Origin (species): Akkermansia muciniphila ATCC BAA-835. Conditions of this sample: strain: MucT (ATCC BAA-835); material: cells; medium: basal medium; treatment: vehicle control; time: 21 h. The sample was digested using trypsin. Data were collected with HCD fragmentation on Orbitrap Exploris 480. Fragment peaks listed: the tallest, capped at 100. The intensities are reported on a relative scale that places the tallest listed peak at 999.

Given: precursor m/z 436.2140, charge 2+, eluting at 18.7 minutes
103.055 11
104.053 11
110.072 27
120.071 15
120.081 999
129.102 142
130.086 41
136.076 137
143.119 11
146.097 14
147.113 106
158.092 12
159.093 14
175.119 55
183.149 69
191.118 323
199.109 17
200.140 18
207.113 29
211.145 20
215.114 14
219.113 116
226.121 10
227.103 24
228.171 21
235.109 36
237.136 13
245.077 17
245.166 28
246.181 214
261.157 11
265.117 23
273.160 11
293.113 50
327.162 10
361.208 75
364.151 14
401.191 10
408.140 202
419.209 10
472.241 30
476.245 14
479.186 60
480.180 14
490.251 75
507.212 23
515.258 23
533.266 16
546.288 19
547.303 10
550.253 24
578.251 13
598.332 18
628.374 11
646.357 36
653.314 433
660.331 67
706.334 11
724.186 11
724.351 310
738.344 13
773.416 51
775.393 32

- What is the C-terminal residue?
  Residue: lysine (K).

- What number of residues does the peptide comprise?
  7 residues.

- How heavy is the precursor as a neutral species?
  A neutral mass of 870.413 Da follows from (m/z − 1.00728) × 2.

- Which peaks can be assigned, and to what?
  120.08 immonium F | 129.10 y_1-H2O | 130.09 y_1-NH3 | 136.08 immonium Y | 147.11 y_1 | 191.12 a_2 | 207.11 int AY-CO | 219.11 b_2 | 228.17 y_2-H2O | 235.11 int AY | 245.08 int ED | 246.18 y_2 | 265.12 int YE-CO | 293.11 int YE | 327.16 y_5++ | 361.21 y_3 | 364.15 int AYE | 408.14 int YED | 472.24 y_4-H2O | 490.25 y_4 | 507.21 int YEDV | 653.31 y_5 | 706.33 y_6-H2O | 724.35 y_6

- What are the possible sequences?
  FAYEDVK
Probability correct: 0.99
Lower-ranked matches: none in contention

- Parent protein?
  Thioredoxin reductase (Amuc_1269, B2URK9), residues 76 to 82.

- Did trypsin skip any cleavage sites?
  No missed sites.

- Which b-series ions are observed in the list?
  b2.